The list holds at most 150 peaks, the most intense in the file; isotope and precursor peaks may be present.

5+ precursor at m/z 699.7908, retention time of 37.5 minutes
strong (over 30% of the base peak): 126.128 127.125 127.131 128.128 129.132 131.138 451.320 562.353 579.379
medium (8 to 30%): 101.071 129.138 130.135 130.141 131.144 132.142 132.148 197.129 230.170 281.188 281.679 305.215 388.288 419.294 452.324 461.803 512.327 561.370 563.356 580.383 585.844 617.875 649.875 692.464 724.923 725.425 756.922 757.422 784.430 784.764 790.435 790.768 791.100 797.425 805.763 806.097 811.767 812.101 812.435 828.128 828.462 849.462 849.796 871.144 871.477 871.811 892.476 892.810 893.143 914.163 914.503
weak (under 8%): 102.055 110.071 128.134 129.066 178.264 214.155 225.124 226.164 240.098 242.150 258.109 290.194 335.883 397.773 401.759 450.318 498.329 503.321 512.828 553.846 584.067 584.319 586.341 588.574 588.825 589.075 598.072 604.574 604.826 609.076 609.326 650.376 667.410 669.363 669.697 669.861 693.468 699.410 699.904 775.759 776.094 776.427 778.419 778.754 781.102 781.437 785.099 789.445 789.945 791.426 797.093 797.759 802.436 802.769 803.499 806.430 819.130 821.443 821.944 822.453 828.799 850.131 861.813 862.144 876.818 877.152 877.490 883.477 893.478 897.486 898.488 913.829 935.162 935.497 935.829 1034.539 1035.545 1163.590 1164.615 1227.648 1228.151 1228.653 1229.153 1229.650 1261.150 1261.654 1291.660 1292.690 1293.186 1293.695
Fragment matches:
451.320	y1
226.164	y1^2
579.379	y2
290.194	y2^2
692.464	y3
775.759	y17^3
397.773	b2^2
461.803	b3^2
512.327	b4^2
585.844	b5^2
649.875	b6^2
756.922	b8^2
821.443	b9^2
669.363	b12^3
811.767	b16^3
849.462	b17^3
892.476	b18^3
935.162	b19^3
561.370	y2-H2O
562.353	y2-NH3
281.679	y2-NH3^2
803.499	y4-NH3
1227.648	y18-H2O^2
503.321	b4-H2O^2
214.155	internal QL-CO
240.098	internal EQ-H2O
242.150	internal QL
258.109	internal EQ
101.071	Q immonium
102.055	E immonium
110.071	H immonium
305.215	cleaved tag
126.128	reporter ion
127.125	reporter ion
127.131	reporter ion
128.128	reporter ion
128.134	reporter ion
129.132	reporter ion
129.138	reporter ion
130.135	reporter ion
130.141	reporter ion
131.138	reporter ion
131.144	reporter ion
132.142	reporter ion
132.148	reporter ion
452.324	y1 13C
512.828	b4^2 13C
563.356	y2-NH3 13C
580.383	y2 13C
586.341	b5^2 13C
650.376	b6^2 13C
669.697	b12^3 13C
693.468	y3 13C
757.422	b8^2 13C
776.094	y17^3 13C
776.427	y17^3 13C2
812.101	b16^3 13C
812.435	b16^3 13C2
821.944	b9^2 13C
849.796	b17^3 13C
850.131	b17^3 13C2
892.810	b18^3 13C
893.143	b18^3 13C2
893.478	b18^3 13C3
935.497	b19^3 13C
935.829	b19^3 13C2
1228.151	y18-H2O^2 13C
1228.653	y18-H2O^2 13C2
1229.153	y18-H2O^2 13C3
Top hit: (+304.21)-GK(+304.21)QTM(+15.99)QVDEHARPQTTLEQLQK(+304.21) (high)
Modifications: a TMTpro tag on the N-terminus, a TMTpro tag on K2, oxidation on M5 and a TMTpro tag on K22 | Matched intensity: 67% | Backbone bonds with an ion: 14 of 21 | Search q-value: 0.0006 | Protein: 3-ketoacyl-CoA thiolase, mitochondrial (Acaa2, Q8BWT1) | Location: 213-234 | Taxon: Mus musculus | Observed mass: 3493.918 Da | Order not fixed by the main ion series: G1-K2, V7-D8, H10-R12, P13-T16

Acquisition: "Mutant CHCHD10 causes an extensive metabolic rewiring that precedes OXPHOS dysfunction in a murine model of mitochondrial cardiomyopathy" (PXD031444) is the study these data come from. The sample analysed here came from Mus musculus. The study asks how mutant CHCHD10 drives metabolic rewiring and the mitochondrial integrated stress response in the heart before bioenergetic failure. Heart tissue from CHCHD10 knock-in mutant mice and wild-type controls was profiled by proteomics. Conditions of this sample: material: heart. Proteins were digested with trypsin. Acquisition: HCD on Orbitrap Fusion Lumos.